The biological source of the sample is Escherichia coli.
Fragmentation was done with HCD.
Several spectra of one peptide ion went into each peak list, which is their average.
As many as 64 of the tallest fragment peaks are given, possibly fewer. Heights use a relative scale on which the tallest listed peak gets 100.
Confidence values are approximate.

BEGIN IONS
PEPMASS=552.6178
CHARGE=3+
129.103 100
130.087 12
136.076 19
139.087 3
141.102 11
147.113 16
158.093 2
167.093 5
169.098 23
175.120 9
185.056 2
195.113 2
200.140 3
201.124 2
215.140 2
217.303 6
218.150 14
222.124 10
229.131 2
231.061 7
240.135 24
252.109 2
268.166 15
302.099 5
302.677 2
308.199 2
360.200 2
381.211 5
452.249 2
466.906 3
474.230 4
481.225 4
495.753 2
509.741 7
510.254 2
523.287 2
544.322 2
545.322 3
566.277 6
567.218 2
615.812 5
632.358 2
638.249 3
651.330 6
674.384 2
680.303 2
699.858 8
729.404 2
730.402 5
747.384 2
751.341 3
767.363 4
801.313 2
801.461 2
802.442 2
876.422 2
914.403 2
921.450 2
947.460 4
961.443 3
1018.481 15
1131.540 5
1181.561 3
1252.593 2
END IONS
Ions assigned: 147.113 y1 +K; 218.150 y2 +A; 381.211 y3 +Y; 452.249 y4 +A; 523.287 y5 +A; 767.363 y7 +DE; 961.443 y8 +H(+57.02); 481.225 y8++; 509.741 y9++ +G; 1131.540 y10 +L; 566.277 y10++; 615.812 y11++ +V; 651.330 y12++ +A; 699.858 y13++ +P; 466.906 y13+++; 129.103 y1-H2O; 130.087 y1-NH3; 200.140 y2-H2O; 201.124 y2-NH3; 240.135 b2-H2O; 169.098 b3-H2O++; 252.109 int(GH(+57.02)); 268.166 int(PAV); 632.358 int(PAVLGH(+57.02)); 136.076 immonium Y
Call: EKPAVLGH(+57.02)DEAAYAK - 0.95
Explained intensity: 67%
Residues the ladder does not order: E1-K2, D9-E10